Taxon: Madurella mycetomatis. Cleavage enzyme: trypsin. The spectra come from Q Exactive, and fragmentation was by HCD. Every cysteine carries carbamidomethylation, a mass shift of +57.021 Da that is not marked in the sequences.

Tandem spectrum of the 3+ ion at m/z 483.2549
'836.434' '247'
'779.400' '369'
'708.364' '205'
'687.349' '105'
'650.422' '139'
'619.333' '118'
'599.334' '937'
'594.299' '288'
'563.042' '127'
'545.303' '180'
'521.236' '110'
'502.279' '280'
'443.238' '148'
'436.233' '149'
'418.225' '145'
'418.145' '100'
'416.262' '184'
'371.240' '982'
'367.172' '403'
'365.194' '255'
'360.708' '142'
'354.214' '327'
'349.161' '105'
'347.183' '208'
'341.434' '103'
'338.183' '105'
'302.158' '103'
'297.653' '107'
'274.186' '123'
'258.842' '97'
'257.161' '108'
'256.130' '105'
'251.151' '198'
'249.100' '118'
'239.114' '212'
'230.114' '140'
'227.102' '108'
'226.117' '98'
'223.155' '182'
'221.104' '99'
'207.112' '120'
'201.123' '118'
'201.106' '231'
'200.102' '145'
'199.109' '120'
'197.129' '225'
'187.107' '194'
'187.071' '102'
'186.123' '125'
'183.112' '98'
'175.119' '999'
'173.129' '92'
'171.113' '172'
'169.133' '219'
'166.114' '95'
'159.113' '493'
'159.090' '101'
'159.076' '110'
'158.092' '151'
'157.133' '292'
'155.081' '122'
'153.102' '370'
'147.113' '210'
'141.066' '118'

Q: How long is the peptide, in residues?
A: The peptide has 13 residues.

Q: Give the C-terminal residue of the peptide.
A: That is arginine (R).

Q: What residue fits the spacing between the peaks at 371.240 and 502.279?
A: The spacing of 131.039 matches methionine (M), whose residue mass is 131.040.

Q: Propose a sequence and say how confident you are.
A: TQHINPGTPMPVR
Match probability: 0.99

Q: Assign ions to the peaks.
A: y1 at 175.12, y2 at 274.19, y3 at 371.24, y3++ at 186.12, y4 at 502.28, y5 at 599.33, b2 at 230.11, b3 at 367.17, b5 at 594.30, b5++ at 297.65, y1-NH3 at 158.09, y2-NH3 at 257.16, y3-NH3 at 354.21, b3-H2O at 349.16, int(GT-H2O) at 141.07, int(PG) at 155.08, int(GT) at 159.08, int(PV-CO) at 169.13, int(TP-CO) at 171.11, int(PV) at 197.13, int(TP) at 199.11, int(HI-CO) at 223.16, int(HI) at 251.15, int(PGT) at 256.13, int(HIN) at 365.19

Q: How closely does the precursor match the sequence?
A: Computed m/z 483.2540, giving +1.9 ppm error.

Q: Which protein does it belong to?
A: Large ribosomal subunit protein uL11m (MMYC01_200914, A0A175WEU9), residues 52 to 64.

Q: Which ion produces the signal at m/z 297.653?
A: m/z 297.653 corresponds to b5++, i.e. the first 5 residues (TQHIN), charge 2+.

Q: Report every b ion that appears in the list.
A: b2, b3 and b5.